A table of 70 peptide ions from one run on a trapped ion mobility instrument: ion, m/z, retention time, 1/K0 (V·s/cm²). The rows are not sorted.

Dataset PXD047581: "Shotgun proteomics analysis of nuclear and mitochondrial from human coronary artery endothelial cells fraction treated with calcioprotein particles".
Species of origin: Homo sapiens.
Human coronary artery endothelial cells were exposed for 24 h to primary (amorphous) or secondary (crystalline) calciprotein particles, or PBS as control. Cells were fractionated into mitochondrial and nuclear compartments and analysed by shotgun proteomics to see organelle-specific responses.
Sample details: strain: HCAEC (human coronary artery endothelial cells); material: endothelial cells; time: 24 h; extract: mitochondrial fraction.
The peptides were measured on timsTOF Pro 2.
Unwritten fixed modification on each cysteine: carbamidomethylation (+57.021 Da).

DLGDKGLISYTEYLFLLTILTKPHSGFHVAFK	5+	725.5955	52.1	0.993
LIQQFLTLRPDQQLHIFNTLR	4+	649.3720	46.5	0.916
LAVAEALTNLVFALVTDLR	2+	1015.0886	54.7	1.332
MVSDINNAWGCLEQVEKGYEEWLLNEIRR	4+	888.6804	52.7	1.069
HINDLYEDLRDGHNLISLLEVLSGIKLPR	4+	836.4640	52.7	1.050
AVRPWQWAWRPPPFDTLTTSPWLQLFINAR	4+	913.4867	52.8	1.074
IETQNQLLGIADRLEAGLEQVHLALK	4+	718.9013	51.5	0.981
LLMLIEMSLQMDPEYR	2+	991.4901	52.0	1.176
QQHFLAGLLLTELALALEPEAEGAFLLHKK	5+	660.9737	53.6	0.933
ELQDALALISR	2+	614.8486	40.4	0.930
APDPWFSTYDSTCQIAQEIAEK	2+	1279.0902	46.7	1.305
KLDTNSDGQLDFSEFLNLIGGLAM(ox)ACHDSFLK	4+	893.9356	53.3	1.087
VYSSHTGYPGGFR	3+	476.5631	13.4	0.770
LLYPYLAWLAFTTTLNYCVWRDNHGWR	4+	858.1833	53.8	1.042
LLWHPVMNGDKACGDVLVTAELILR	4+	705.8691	50.4	0.963
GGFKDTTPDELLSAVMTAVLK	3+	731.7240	53.2	1.003
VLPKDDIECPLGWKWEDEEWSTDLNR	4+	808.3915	43.0	0.900
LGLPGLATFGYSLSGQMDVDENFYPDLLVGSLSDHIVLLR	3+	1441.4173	54.2	1.225
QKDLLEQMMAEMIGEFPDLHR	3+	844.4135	52.3	1.049
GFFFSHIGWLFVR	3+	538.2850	50.6	0.812
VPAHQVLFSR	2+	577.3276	14.7	0.885
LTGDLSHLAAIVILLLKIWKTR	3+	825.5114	54.4	1.123
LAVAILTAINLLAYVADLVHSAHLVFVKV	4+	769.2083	54.7	1.007
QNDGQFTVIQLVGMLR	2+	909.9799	51.4	1.135
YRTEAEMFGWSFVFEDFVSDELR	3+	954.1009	53.1	1.040
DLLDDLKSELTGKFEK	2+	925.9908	47.3	1.110
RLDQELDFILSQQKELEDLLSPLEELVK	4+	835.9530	54.4	0.855
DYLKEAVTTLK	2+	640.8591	27.2	0.959
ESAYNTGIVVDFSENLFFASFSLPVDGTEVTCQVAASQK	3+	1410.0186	54.2	1.292
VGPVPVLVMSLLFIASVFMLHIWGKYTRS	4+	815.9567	54.9	1.026
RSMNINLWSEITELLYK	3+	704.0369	52.1	0.877
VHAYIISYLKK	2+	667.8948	21.2	0.977
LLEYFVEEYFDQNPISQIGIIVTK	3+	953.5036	53.9	1.038
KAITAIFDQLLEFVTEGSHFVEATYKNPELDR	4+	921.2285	53.9	1.087
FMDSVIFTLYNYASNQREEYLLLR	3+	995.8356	52.2	1.160
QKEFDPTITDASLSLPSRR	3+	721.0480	29.1	0.976
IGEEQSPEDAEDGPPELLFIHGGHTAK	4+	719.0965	33.6	0.908
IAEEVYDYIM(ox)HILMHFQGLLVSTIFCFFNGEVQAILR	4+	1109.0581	54.9	1.047
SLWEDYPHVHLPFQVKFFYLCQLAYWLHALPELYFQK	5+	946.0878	53.8	1.108
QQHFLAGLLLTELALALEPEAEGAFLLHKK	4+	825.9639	53.6	1.088
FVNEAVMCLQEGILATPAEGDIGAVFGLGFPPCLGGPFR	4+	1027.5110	54.4	1.196
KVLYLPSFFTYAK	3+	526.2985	42.2	0.819
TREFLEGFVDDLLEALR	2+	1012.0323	53.9	1.165
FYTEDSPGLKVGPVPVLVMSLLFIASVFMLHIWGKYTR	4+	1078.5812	54.7	1.248
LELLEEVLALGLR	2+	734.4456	53.2	1.064
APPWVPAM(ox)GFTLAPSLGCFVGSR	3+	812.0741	51.0	1.083
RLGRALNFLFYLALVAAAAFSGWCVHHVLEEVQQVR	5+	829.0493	54.5	1.059
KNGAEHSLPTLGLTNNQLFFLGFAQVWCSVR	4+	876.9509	51.9	1.062
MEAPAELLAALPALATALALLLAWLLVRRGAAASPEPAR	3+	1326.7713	54.8	1.473
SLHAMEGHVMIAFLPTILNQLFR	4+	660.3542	52.8	0.963
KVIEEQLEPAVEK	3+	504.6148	17.7	0.818
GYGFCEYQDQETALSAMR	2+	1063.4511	34.9	1.163
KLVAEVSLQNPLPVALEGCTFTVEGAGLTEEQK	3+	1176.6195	47.8	1.126
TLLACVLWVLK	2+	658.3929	51.8	0.962
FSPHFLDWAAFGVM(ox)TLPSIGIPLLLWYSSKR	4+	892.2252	54.3	1.129
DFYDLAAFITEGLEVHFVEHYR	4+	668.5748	53.6	0.913
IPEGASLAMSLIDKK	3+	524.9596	37.7	0.834
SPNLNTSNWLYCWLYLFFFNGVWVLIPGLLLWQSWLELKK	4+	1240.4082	54.8	1.332
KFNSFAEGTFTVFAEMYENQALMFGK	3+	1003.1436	52.1	1.168
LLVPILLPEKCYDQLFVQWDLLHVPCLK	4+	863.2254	52.8	1.100
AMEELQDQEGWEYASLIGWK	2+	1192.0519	47.9	1.248
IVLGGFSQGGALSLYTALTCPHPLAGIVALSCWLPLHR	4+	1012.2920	53.5	1.243
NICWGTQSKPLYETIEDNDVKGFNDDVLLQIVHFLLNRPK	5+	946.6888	52.7	1.090
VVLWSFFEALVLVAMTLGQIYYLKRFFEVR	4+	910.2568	54.7	1.093
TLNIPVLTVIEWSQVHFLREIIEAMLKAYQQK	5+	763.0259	54.5	0.985
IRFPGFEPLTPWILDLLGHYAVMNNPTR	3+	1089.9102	53.6	1.239
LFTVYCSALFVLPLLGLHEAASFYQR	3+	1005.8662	54.4	1.224
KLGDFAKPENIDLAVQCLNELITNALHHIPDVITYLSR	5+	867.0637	54.5	1.040
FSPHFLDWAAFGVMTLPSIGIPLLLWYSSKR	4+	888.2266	54.5	1.122
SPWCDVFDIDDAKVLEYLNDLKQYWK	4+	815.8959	53.0	0.989